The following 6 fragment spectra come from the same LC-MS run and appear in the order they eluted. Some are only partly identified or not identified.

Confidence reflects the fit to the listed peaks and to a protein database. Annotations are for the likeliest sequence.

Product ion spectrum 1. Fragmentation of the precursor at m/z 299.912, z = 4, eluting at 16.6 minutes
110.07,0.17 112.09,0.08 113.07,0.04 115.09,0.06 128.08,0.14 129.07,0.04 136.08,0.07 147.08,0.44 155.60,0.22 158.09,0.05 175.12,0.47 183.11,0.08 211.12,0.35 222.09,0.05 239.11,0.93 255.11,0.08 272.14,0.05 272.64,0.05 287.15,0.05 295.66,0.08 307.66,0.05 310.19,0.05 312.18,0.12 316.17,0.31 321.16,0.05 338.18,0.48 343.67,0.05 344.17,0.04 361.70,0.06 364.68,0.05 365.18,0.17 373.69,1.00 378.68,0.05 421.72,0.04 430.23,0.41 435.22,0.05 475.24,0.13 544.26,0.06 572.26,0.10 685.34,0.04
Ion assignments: nothing assigned
Assignment: unidentified

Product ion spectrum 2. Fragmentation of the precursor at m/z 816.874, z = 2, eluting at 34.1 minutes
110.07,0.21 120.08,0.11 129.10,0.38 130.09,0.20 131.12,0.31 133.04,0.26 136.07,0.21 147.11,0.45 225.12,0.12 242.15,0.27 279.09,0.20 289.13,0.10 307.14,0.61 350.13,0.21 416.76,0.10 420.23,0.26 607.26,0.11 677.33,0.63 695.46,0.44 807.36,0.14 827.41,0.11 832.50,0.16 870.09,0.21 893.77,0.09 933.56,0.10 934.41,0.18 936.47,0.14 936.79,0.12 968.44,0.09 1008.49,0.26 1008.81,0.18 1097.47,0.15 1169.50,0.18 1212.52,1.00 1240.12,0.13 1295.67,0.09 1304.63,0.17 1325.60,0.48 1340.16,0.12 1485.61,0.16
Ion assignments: y1-H2O 129.10 | y1-NH3 130.09 | C(cam) immonium 133.04 | Y immonium 136.07 | y1 147.11 | b2 279.09 | y2-H2O 289.13 | y2 307.14 | b3 350.13 | y3 420.23 | y11^2 677.33 | p-H2O^2 807.36 | b8 968.44 | b9 1097.47 | y9 1169.50 | b10 1212.52 | b11 1325.60 | b12 1485.61
Assignment: YDAIYRGEEDLC(cam)K as its M+1 isotope, probability 0.99
PTMs: carbamidomethylation on C12 | Formula: C70H106N18O25S | Theoretical neutral mass: 1630.7297 Da | Explained intensity: 60% | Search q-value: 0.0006

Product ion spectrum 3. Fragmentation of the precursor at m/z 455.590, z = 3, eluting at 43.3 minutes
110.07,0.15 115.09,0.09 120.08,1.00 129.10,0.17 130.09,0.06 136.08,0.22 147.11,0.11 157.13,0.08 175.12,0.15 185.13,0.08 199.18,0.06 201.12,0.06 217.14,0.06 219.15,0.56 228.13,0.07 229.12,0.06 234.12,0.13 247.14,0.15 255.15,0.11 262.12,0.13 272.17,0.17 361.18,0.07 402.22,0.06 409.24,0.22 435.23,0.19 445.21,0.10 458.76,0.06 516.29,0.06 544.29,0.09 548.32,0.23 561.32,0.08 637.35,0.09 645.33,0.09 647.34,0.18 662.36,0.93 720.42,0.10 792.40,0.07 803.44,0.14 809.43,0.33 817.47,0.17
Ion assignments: F immonium 120.08 | y1-H2O 129.10 | y1-NH3 130.09 | y1 147.11 | a2 234.12 | b2 262.12 | y8^2 402.22 | y9^2 458.76 | y6 647.34 | y8 803.44
Assignment: NFALLGVGTGREK as its M+3 isotope, probability 0.80 or RSGSGVFISDIVK, probability 0.05

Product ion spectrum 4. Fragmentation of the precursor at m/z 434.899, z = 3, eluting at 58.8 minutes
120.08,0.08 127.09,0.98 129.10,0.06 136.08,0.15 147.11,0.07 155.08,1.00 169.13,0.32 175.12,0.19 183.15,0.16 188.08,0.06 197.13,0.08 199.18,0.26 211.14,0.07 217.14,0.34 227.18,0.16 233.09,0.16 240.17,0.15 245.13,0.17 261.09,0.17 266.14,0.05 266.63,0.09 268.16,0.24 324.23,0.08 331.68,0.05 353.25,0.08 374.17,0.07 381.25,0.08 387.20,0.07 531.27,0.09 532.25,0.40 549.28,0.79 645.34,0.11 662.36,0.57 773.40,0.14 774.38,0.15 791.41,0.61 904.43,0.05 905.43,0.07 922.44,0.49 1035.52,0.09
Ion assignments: a2 127.09 | Y immonium 136.08 | b2 155.08 | y1 175.12 | int(PI-CO) 183.15 | int(IL-CO) 199.18 | int(PI) 211.14 | int(LM-CO) 217.14 | int(IL) 227.18 | int(ME-CO) 233.09 | a3 240.17 | int(LM) 245.13 | int(ME) 261.09 | y4-H2O^2 266.14 | y4-NH3^2 266.63 | b3 268.16 | int(PIL) 324.23 | y5^2 331.68 | a4 353.25 | int(LME) 374.17 | b4 381.25 | y6-H2O^2 387.20 | y4-H2O 531.27 | y4-NH3 532.25 | y4 549.28 | y5-NH3 645.34 | y5 662.36 | y6-H2O 773.40 | y6-NH3 774.38 | y6 791.41 | y7-H2O 904.43 | y7 922.44 | y8 1035.52
Assignment: GPILMELQT(-h2o)YR, probability 0.85
PTMs: dehydration on T9 | Formula: C59H95N15O16S | Theoretical neutral mass: 1301.6802 Da | Explained intensity: 92% | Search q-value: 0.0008

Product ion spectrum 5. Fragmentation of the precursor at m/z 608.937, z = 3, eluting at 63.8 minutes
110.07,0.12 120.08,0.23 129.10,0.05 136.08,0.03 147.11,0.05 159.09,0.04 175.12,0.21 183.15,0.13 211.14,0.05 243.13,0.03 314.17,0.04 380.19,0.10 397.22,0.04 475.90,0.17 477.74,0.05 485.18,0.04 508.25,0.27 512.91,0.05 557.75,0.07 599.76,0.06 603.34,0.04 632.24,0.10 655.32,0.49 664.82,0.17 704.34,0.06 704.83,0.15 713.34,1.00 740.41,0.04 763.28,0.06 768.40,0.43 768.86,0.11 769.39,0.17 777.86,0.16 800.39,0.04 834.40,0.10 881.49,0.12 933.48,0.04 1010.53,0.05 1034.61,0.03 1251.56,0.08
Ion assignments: H immonium 110.07 | F immonium 120.08 | y1-H2O 129.10 | y1 147.11 | b4 485.18 | y5 603.34 | b5 632.24 | b6 763.28 | y8 933.48
Assignment: HMSEFMECNLDELVK, probability 0.90
PTMs: none | Formula: C77H121N19O26S3 | Theoretical neutral mass: 1823.7892 Da | Explained intensity: 14% | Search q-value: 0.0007 | Protein match: Proteasome subunit alpha type-1 (Psma1, Q9R1P4)

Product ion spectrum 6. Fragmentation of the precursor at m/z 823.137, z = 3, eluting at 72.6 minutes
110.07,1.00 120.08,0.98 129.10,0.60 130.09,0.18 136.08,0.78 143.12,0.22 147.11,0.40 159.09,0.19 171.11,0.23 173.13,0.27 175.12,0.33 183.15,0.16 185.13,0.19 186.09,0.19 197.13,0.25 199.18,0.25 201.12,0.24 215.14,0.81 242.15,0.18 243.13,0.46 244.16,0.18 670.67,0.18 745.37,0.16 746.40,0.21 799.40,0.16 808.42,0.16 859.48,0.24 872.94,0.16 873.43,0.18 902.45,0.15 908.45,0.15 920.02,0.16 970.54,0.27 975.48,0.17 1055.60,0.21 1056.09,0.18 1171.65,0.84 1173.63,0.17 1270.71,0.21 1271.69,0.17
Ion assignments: F immonium 120.08 | y1-H2O 129.10 | y1-NH3 130.09 | y1 147.11 | a2 215.14 | b2 243.13 | y17^2 920.02 | y18^2 970.54 | y20^2 1055.60 | y10 1171.65 | y11 1270.71
Assignment: EILGLTGVALEVVPPRFPETLSK as its M+2 isotope, probability 0.90
PTMs: none | Formula: C114H189N27O33 | Theoretical neutral mass: 2464.3941 Da | Explained intensity: 42% | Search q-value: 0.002 | Protein match: Uncharacterized protein (1810009N02Rik, Q9D927)

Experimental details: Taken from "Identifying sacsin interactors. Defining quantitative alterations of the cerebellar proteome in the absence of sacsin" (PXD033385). The study's record names Homo sapiens and Mus musculus. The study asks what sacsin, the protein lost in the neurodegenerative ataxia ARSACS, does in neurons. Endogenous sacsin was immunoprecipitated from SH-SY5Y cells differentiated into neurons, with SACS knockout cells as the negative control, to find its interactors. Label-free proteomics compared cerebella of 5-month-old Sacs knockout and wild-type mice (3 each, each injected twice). Sample conditions: strain: C57BL/6; material: cerebellum; genotype: wild type; extract: whole tissue lysate (8 M urea); method: Orbitrap Exploris 480. For digestion, trypsin was used. Fragmentation by HCD.